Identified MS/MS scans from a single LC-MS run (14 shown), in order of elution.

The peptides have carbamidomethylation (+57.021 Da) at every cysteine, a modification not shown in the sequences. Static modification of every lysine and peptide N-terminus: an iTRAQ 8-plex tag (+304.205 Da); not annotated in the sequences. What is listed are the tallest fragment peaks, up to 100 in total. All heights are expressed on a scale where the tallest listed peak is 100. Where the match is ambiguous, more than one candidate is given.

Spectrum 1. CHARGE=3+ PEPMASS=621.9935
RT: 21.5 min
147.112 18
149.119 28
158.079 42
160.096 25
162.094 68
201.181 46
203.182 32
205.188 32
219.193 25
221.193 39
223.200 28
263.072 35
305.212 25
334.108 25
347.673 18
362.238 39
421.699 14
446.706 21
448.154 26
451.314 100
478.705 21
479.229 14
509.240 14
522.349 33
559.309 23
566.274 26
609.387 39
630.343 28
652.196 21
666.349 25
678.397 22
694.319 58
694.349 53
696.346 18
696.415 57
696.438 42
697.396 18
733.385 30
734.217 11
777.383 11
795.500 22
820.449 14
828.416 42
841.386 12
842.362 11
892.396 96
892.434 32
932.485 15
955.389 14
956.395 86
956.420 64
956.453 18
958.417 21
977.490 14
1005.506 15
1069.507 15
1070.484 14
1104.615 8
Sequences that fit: {"GM[Oxidation]GGAM[Oxidation]DLVSSAK": "confident"}
Formula: C63[13C]14H134N20[15N]2O26S2; Explained intensity: 29%; Order taken from the database: M2-A5
Explained peaks: y_1+ at 451.314, b_7+ at 956.420, y_4+ at 696.415, b_5+ at 694.349, y_3+ at 609.387, b_1+ at 362.238, y_2+ at 522.349, intact tag at 305.212, int AM[Oxidation]D at 334.108, y_4-H2O+ at 678.397, y_5+ at 795.500, b_8+ at 1069.507, b_6+ at 841.386, b_6-CH4SO+ at 777.383

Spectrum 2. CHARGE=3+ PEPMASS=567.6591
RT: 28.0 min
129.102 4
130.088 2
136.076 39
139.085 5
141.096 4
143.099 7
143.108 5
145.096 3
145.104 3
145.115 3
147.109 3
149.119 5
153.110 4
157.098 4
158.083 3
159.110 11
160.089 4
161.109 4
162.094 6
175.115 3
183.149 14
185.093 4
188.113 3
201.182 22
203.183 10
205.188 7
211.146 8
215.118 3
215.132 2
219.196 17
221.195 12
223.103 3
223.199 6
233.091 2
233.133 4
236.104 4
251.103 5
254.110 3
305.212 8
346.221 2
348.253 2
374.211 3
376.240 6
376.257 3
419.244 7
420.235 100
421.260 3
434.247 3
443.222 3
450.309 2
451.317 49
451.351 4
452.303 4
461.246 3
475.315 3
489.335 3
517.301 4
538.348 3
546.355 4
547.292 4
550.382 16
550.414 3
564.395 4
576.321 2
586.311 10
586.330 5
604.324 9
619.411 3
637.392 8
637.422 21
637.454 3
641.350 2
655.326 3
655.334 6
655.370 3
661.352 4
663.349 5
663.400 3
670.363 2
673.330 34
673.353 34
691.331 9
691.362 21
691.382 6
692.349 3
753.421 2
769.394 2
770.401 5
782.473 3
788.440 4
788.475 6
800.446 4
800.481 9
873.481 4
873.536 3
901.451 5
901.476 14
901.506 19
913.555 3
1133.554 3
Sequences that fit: {"DPSSPLYSVK": "confident"}
Formula: C63[13C]14H125N17[15N]2O23; Explained intensity: 48%; Order taken from the database: none
Explained peaks: b_1+ at 420.235, y_1+ at 451.317, immonium Y at 136.076, b_4-H2O+ at 673.353, y_3+ at 637.422, b_4+ at 691.362, b_6+ at 901.506, y_2+ at 550.382, b_3-H2O+ at 586.311, b_3+ at 604.324, y_4+ at 800.481, intact tag at 305.212, b_5-H2O+ at 770.401, int YS at 251.103, b_2+ at 517.301, int PS-CO at 157.098, int PS at 185.093, y_3-H2O+ at 619.411, y_5+ at 913.555, y_4-H2O+ at 782.473, int YS-H2O at 233.091, a_3+ at 576.321

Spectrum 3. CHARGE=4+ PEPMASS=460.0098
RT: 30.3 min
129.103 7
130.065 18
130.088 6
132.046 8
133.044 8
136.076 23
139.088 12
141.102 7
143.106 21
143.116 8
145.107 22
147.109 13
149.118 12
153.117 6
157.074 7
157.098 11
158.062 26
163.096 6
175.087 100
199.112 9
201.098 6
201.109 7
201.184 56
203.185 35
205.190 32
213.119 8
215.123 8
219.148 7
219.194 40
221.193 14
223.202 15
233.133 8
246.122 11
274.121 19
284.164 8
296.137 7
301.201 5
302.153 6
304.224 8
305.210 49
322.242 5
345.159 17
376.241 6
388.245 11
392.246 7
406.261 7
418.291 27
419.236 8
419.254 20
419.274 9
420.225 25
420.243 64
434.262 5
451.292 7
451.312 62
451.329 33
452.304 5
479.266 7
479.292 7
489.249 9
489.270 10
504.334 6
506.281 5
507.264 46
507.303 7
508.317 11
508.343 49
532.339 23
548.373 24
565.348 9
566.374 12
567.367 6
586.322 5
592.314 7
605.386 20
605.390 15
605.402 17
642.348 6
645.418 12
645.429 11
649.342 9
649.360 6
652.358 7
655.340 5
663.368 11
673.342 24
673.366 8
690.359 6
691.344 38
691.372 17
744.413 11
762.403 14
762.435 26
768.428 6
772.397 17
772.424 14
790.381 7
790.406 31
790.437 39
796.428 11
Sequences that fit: {"TADGFAVPEPPK": "probable"}
Formula: C70[13C]14H133N19[15N]2O24; Explained intensity: 8%; Order taken from the database: A2-D3, A6-E9
Explained peaks: y_1+ at 451.312, y_2+ at 548.373, y_3+ at 645.429, b_5+ at 796.428, b_4+ at 649.342, b_3+ at 592.314, b_1+ at 406.261

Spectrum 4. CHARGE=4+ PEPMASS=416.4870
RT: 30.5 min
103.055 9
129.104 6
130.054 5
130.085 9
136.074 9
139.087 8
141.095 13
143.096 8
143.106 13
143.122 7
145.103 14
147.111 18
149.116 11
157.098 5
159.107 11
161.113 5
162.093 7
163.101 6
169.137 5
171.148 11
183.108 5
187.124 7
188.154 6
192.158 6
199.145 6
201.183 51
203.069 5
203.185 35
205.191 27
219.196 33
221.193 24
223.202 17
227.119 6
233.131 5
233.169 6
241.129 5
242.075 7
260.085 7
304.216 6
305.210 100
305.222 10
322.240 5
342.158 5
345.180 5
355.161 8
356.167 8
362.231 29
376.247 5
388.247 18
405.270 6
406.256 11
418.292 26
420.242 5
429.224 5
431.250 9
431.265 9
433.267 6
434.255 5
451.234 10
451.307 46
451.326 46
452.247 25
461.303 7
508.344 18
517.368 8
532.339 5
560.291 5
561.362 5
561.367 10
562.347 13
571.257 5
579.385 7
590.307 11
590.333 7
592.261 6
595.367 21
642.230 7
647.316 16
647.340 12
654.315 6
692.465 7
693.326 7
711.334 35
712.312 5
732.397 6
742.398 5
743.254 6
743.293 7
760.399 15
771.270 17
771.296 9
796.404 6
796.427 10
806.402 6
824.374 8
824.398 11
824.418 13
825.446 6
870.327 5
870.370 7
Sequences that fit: {"M[Oxidation]SDGLFLQK": "probable"}
Formula: C60[13C]14H123N17[15N]2O21S; Explained intensity: 16%; Order taken from the database: S2-D3
Explained peaks: y_1+ at 451.326, b_4+ at 711.334, b_1+ at 452.247, b_5+ at 824.418, y_2-NH3+ at 562.347, b_4-CH4SO+ at 647.340, a_5+ at 796.427, y_2-H2O+ at 561.367, y_3+ at 692.465, b_4-H2O+ at 693.326, y_2+ at 579.385, b_3+ at 654.315, b_5-H2O+ at 806.402

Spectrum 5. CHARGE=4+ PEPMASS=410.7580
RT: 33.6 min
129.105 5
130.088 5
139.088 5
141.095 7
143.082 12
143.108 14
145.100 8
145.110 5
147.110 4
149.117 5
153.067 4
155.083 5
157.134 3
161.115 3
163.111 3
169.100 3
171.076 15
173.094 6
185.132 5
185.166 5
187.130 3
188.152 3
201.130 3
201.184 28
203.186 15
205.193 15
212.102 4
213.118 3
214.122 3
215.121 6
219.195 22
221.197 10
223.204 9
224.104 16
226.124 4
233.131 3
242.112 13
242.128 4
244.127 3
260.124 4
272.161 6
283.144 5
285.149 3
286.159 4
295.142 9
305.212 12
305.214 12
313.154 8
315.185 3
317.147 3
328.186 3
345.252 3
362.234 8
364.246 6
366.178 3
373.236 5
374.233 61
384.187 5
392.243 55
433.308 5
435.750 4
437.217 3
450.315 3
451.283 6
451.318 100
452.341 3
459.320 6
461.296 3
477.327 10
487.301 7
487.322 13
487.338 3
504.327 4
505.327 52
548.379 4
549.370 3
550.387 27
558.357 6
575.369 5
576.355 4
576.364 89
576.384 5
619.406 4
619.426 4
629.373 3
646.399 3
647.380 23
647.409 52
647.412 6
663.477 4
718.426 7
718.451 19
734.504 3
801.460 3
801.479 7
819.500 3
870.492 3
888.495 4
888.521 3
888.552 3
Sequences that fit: {"SIAAATSALVK": "confident"}
Formula: C59[13C]14H130N18[15N]2O21; Explained intensity: 51%; Order taken from the database: none
Explained peaks: y_1+ at 451.318, b_3+ at 576.364, b_1+ at 392.243, b_2+ at 505.327, b_4+ at 647.409, y_2+ at 550.387, b_5+ at 718.451, b_2-H2O+ at 487.322, int ATS-H2O at 242.112, int AA at 143.082, intact tag at 305.212, a_2+ at 477.327, b_6-H2O+ at 801.479, int AT at 173.094, b_3-H2O+ at 558.357, int SAL at 272.161, a_1+ at 364.246, int AT-H2O at 155.083, y_1-H2O+ at 433.308, y_3+ at 663.477, a_3+ at 548.379, int ATS at 260.124, a_4+ at 619.406, int AAT at 244.127, b_6+ at 819.500, y_4+ at 734.504, b_7-H2O+ at 888.521

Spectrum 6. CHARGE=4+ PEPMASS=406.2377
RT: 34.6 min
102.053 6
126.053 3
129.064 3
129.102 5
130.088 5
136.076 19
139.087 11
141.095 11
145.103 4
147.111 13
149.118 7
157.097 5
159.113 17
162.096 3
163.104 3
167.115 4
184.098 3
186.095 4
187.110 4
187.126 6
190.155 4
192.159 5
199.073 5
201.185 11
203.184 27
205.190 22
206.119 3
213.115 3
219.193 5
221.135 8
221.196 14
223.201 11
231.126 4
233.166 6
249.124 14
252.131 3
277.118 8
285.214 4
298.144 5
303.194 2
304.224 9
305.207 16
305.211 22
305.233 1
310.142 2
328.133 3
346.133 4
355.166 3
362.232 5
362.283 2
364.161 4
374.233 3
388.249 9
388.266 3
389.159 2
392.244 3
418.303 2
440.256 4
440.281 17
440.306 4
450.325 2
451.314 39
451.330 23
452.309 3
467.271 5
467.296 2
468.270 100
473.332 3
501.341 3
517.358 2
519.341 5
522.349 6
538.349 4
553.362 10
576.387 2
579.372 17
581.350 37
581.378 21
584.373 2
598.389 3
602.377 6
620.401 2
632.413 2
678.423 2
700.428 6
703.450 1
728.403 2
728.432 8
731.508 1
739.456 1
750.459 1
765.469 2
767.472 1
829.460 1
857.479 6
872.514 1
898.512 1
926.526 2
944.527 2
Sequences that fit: {"YIFESVGAK": "confident"}
Formula: C62[13C]14H120N16[15N]2O20; Explained intensity: 39%; Order taken from the database: S5-V6
Explained peaks: b_1+ at 468.270, y_1+ at 451.314, b_2+ at 581.350, intact tag at 305.211, immonium Y at 136.076, a_1+ at 440.281, y_3+ at 579.372, a_2+ at 553.362, b_3+ at 728.432, y_2+ at 522.349, a_3+ at 700.428, immonium E at 102.053, y_5-H2O++ at 374.233, y_5+ at 765.469

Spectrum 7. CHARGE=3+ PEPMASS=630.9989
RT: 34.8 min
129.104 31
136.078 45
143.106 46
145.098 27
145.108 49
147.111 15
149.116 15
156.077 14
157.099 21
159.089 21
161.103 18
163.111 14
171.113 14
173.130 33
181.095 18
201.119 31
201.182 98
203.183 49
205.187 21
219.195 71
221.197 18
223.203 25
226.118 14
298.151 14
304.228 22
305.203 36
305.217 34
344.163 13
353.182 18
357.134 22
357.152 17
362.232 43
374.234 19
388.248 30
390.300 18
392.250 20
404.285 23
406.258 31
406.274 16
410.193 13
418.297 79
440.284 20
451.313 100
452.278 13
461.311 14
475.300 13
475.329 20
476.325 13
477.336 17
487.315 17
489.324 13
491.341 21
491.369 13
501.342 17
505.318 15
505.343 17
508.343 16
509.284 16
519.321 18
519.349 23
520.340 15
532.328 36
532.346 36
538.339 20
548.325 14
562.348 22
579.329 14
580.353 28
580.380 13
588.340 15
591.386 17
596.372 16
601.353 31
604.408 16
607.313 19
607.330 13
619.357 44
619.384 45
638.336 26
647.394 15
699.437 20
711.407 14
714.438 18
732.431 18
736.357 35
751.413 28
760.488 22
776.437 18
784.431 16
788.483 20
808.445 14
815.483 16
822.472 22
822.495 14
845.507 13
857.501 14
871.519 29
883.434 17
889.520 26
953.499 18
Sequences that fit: {"GMNEFISPMEK": "probable"}
Formula: C69[13C]14H135N19[15N]2O24S2; Explained intensity: 13%; Order taken from the database: M2-N3, I6-S7
Explained peaks: y_1+ at 451.313, b_1+ at 362.232, b_4+ at 736.357, y_2+ at 580.353, y_2-H2O+ at 562.348, b_3+ at 607.313, b_5+ at 883.434, y_4+ at 808.445, a_3+ at 579.329, y_3+ at 711.407

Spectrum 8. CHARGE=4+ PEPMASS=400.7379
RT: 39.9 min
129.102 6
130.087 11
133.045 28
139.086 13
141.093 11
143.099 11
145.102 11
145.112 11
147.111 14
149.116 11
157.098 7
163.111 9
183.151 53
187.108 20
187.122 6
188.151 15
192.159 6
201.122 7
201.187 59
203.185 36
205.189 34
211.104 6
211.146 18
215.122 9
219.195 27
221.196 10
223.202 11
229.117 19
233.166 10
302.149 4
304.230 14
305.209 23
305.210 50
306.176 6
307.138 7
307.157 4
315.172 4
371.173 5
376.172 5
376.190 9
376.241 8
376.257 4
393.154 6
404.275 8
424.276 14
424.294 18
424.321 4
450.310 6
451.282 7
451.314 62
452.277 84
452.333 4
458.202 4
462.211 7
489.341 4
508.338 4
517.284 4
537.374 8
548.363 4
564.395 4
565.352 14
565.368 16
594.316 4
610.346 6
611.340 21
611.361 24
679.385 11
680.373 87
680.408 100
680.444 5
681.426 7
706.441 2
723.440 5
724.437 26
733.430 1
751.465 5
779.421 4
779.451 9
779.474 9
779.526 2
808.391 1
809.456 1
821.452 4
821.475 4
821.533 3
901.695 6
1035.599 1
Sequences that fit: {"FLDVPLCK": "confident"}
Formula: C60[13C]14H122N16[15N]2O18S; Explained intensity: 25%; Order taken from the database: D3-V4
Explained peaks: b_1+ at 452.277, y_1+ at 451.314, intact tag at 305.210, y_3+ at 724.437, y_2+ at 611.340, a_1+ at 424.294, b_2+ at 565.368, b_4+ at 779.451, a_2+ at 537.374, y_2++ at 306.176, a_4+ at 751.465, int PLC at 371.173, y_2-NH3+ at 594.316, y_4+ at 821.475, y_6+ at 1035.599

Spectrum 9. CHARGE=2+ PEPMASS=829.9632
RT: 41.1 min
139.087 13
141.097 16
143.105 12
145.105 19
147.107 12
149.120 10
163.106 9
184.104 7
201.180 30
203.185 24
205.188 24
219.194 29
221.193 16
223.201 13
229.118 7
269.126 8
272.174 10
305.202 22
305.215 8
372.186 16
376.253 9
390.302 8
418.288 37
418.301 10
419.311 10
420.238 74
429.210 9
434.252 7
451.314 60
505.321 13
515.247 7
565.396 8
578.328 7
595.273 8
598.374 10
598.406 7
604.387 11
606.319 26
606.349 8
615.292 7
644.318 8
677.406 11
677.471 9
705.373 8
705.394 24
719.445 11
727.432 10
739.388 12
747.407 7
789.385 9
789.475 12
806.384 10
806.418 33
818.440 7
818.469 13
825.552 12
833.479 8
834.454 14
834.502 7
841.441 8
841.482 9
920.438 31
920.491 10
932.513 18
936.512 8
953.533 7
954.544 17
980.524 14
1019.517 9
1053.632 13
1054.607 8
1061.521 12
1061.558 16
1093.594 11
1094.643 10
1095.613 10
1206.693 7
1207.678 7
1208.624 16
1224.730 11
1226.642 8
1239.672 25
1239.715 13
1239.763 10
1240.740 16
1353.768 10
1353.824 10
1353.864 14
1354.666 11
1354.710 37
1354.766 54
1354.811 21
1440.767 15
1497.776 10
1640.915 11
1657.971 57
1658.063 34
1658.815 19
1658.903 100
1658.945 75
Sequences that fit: {"DWVLNEFK": "confident"}
Formula: C64[13C]14H119N17[15N]2O20; Explained intensity: 24%; Order taken from the database: none
Explained peaks: precursor+ at 1658.945, b_1+ at 420.238, y_1+ at 451.314, b_2+ at 606.319, b_3+ at 705.394, b_5+ at 932.513, y_5+ at 954.544, b_6+ at 1061.558, b_7+ at 1208.624, b_4+ at 818.469, y_6+ at 1053.632, y_7+ at 1239.715, y_3+ at 727.432, y_4+ at 841.482, intact tag at 305.215, a_2+ at 578.328

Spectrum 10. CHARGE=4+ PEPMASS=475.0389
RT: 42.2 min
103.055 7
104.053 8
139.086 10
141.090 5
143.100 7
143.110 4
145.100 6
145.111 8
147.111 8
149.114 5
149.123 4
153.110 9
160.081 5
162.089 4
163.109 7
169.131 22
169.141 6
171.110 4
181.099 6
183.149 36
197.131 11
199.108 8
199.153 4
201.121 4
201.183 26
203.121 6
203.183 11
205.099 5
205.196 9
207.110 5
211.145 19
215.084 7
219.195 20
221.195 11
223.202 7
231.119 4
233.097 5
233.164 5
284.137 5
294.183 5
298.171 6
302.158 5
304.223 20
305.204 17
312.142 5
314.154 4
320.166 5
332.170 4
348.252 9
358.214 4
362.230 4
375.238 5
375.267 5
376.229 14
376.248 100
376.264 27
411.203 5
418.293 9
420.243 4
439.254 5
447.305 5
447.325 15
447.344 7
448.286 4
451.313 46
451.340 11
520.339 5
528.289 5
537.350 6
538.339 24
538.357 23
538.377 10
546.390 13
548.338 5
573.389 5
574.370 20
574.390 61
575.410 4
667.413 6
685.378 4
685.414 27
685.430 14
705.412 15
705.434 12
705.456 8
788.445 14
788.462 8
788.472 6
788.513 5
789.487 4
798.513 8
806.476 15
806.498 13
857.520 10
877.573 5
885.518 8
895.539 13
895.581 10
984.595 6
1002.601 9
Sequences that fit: {"AVVMTPVPLFSK": "confident"}
Formula: C75[13C]14H149N19[15N]2O21S; Explained intensity: 37%; Order taken from the database: P6-V7
Explained peaks: b_1+ at 376.248, b_3+ at 574.390, y_1+ at 451.313, y_3+ at 685.414, y_2+ at 538.357, b_5+ at 806.476, a_2+ at 447.325, y_5+ at 895.539, a_3+ at 546.390, b_4+ at 705.434, b_7+ at 1002.601, a_1+ at 348.252, b_5-H2O+ at 788.462, b_6-H2O+ at 885.518, immonium M at 104.053, y_4+ at 798.513, b_7-H2O+ at 984.595, y_3-H2O+ at 667.413, y_2-H2O+ at 520.339, int PVP at 294.183, int PLF at 358.214, y_5++ at 448.286

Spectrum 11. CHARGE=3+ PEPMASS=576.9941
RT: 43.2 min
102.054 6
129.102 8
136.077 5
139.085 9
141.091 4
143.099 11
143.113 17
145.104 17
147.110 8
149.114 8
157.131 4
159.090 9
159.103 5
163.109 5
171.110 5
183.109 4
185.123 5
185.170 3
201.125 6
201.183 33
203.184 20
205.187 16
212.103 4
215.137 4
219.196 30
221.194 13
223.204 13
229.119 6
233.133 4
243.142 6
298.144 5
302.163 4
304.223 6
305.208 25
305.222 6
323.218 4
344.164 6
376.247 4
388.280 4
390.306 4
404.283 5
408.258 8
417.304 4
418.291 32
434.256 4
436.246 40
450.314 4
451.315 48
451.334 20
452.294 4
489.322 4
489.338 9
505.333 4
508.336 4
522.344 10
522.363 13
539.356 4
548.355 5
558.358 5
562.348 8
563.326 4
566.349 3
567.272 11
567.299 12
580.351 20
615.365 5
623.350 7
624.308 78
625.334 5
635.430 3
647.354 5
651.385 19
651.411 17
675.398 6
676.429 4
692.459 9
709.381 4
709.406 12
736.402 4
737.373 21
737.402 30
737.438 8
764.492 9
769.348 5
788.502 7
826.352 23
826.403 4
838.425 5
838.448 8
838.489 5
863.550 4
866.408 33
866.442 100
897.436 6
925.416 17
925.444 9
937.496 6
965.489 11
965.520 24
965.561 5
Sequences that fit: {"MMGLEVLAEK": "confident"}
Formula: C62[13C]14H133N17[15N]2O21S2; Explained intensity: 35%; Order taken from the database: L7-A8
Explained peaks: b_5+ at 866.442, b_3+ at 624.308, y_1+ at 451.315, b_1+ at 436.246, b_4+ at 737.402, b_6+ at 965.520, y_2+ at 580.351, a_4+ at 709.406, b_2+ at 567.299, y_4+ at 764.492, a_1+ at 408.258, a_5+ at 838.448, y_2-H2O+ at 562.348, immonium E at 102.054, y_2-NH3+ at 563.326, y_5+ at 863.550

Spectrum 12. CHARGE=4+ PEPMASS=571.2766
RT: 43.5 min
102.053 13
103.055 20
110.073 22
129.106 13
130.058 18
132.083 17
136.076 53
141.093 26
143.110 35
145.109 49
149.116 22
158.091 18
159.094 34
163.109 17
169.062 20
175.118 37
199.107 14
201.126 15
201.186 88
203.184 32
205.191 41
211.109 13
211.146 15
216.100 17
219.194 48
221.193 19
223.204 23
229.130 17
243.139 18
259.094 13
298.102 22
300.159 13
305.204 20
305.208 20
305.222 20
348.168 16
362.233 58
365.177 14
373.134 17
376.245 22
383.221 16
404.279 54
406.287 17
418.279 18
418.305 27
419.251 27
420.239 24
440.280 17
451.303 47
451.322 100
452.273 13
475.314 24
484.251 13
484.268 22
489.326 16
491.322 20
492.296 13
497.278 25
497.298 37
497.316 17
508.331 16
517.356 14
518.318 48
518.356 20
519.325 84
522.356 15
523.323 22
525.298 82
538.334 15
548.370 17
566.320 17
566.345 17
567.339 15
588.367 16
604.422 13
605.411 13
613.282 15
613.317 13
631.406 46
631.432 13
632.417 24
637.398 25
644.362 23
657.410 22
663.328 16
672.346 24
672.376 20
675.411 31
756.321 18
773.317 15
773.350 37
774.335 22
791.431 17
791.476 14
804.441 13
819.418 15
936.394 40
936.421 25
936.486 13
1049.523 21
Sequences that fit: {"GYFFVEGELYCETHAR": "confident"}
Formula: C97[13C]7H148N25[15N]O30S; Explained intensity: 21%; Order taken from the database: F4-L9, H14-A15
Explained peaks: b_2+ at 525.298, b_1+ at 362.233, immonium Y at 136.076, y_7+ at 936.394, a_2+ at 497.298, y_6+ at 773.350, y_1+ at 175.118, a_3+ at 644.362, y_4+ at 484.268, immonium H at 110.073, b_3+ at 672.376, y_1-NH3+ at 158.091, y_6-NH3+ at 756.321, y_2-NH3+ at 229.130, y_3+ at 383.221, int GEL at 300.159, y_5+ at 613.317

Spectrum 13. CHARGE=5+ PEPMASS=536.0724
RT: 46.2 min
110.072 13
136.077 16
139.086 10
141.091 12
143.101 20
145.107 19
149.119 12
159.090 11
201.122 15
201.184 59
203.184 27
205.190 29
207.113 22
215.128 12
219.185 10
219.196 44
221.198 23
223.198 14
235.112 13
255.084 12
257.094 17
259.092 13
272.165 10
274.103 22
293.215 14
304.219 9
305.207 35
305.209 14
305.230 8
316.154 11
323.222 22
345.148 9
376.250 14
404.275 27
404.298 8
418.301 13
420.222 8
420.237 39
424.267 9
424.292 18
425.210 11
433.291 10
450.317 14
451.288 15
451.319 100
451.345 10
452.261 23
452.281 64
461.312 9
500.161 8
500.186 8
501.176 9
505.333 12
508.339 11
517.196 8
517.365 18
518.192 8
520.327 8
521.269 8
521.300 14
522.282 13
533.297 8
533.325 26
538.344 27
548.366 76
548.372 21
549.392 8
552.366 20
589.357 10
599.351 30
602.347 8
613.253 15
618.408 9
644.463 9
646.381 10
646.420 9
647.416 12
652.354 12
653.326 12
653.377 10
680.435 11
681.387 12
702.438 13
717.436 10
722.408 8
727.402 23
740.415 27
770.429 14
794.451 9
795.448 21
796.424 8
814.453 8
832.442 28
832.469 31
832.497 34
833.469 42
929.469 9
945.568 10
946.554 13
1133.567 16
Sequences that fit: {"FFQSFGDLSSADAIM[Oxidation]SNSK": "probable"}
Formula: C104[13C]14H182N28[15N]2O38S; Explained intensity: 17%; Order taken from the database: F5-D7, L8-N17
Explained peaks: y_1+ at 451.319, b_1+ at 452.281, b_2+ at 599.351, y_2+ at 538.344, b_3+ at 727.402, a_1+ at 424.292, b_7+ at 1133.567, y_4-NH3+ at 722.408, b_4+ at 814.453, b_4-H2O+ at 796.424

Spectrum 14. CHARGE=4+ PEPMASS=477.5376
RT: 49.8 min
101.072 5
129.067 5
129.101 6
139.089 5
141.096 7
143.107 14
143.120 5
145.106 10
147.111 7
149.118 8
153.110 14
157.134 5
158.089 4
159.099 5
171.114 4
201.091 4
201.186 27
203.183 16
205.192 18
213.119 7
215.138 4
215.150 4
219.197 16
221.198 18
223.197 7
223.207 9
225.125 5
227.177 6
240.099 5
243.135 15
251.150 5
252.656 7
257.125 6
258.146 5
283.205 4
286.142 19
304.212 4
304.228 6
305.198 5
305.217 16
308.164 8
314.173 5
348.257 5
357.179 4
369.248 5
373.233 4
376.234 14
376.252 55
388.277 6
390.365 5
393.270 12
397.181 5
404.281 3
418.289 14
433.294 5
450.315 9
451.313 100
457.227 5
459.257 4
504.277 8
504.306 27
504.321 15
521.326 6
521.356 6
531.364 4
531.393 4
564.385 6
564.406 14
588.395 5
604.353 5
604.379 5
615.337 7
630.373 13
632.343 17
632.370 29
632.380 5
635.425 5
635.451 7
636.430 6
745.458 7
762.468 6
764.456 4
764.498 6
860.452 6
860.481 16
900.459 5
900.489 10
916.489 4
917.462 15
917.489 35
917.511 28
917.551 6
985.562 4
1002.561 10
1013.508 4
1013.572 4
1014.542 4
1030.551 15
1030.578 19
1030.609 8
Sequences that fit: {"AQQLDGLLEALK": "confident"}
Formula: C71[13C]14H147N21[15N]2O25; Explained intensity: 36%; Order taken from the database: L8-E9
Explained peaks: y_1+ at 451.313, b_1+ at 376.252, b_6+ at 917.489, b_3+ at 632.370, b_2+ at 504.306, int LDG at 286.142, b_7+ at 1030.578, b_5+ at 860.481, y_2+ at 564.406, y_3+ at 635.451, b_3-NH3+ at 615.337, b_4+ at 745.458, immonium Q at 101.072, a_1+ at 348.257, b_6-NH3+ at 900.459, a_3+ at 604.379, int LEA at 314.173, int QLD at 357.179, b_7-NH3+ at 1013.572

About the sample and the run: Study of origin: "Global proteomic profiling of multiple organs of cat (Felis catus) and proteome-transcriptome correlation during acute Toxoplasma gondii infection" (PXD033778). The material is from Felis catus. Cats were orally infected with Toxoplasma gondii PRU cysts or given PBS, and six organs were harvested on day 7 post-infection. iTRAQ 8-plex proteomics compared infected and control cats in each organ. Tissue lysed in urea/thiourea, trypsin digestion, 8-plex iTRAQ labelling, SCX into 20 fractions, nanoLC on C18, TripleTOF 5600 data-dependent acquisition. The protease here was trypsin. The instrument was TripleTOF 5600.